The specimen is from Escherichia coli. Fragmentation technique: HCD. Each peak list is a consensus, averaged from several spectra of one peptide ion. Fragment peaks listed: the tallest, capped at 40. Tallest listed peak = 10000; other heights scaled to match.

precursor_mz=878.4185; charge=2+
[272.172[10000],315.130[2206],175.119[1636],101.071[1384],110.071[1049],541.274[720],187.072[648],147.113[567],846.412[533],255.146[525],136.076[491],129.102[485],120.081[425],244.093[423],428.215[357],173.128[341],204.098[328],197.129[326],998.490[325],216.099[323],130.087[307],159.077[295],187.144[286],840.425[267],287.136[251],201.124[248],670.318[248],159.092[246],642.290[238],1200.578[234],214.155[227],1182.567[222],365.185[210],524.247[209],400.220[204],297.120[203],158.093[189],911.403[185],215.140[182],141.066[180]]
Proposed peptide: ADQIQ(+15.99)WSAGIEPGDPR (confidence 99%)
Mods: oxidation on Q5
Chemical formula: C75H114N22O27
Theoretical neutral mass: 1754.8224 Da
Matched intensity: 75%
Protein match: Isocitrate lyase (aceA, P0A9G6)
Position in protein: 131-146
Fragment assignments:
[272.172[10000] [y2],315.130[2206] [b3],175.119[1636] [y1],101.071[1384] [imm. Q],110.071[1049] [?],541.274[720] [y5],187.072[648] [b2],147.113[567] [?],846.412[533] [?],255.146[525] [y2-NH3],136.076[491] [?],129.102[485] [?],120.081[425] [?],244.093[423] [internal-DQ],428.215[357] [b4],173.128[341] [?],204.098[328] [?],197.129[326] [?],998.490[325] [y10],216.099[323] [internal-SAG],130.087[307] [?],159.077[295] [a2],187.144[286] [?],840.425[267] [y8],287.136[251] [a3],201.124[248] [?],670.318[248] [y6],159.092[246] [imm. W],642.290[238] [?],1200.578[234] [?],214.155[227] [?],1182.567[222] [?],365.185[210] [?],524.247[209] [y5-NH3],400.220[204] [a4],297.120[203] [b3-H2O],158.093[189] [y1-NH3],911.403[185] [?],215.140[182] [?],141.066[180] [?]]